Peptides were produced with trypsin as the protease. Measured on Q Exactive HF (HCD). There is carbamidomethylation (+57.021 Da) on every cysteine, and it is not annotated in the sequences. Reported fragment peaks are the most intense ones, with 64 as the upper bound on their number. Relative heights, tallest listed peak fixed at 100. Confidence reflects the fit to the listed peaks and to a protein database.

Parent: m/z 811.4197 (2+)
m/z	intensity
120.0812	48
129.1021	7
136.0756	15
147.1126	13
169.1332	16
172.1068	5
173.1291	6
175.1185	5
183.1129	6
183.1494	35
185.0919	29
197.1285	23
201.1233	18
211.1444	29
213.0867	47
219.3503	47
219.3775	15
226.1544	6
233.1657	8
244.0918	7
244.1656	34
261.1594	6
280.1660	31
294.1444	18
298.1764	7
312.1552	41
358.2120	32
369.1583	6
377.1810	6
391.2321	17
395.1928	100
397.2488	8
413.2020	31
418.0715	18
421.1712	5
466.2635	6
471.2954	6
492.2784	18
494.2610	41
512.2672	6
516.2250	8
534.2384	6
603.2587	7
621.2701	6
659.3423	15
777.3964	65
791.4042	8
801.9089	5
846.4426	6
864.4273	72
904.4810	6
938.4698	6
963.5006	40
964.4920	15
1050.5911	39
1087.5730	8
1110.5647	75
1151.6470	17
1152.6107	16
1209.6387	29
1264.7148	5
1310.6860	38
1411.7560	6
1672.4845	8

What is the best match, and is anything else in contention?
DPVTVFVSPGMTFPK, firm, 99%

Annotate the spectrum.
mz,ion
395.1928,b4-H2O
1110.5647,y10
864.4273,y8
777.3964,y7
120.0812,imm. F
213.0867,b2
312.1552,b3
494.2610,b5-H2O
963.5006,y9
1310.6860,y12
244.1656,y2
413.2020,b4
280.1660,internal-PVT-H2O
1209.6387,y11
185.0919,a2
197.1285,internal-PV
492.2784,y4
294.1444,b3-H2O
201.1233,internal-VT
391.2321,y3
169.1332,internal-PV-CO
659.3423,b6
147.1126,y1
129.1021,y1-H2O
298.1764,internal-PVT
512.2672,b5
534.2384,internal-PGMTF
173.1291,internal-VT-CO
226.1544,y2-H2O
183.1129,internal-VT-H2O

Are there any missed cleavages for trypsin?
None were missed.

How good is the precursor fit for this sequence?
The calculated m/z is 811.4184, so the error is +1.7 ppm.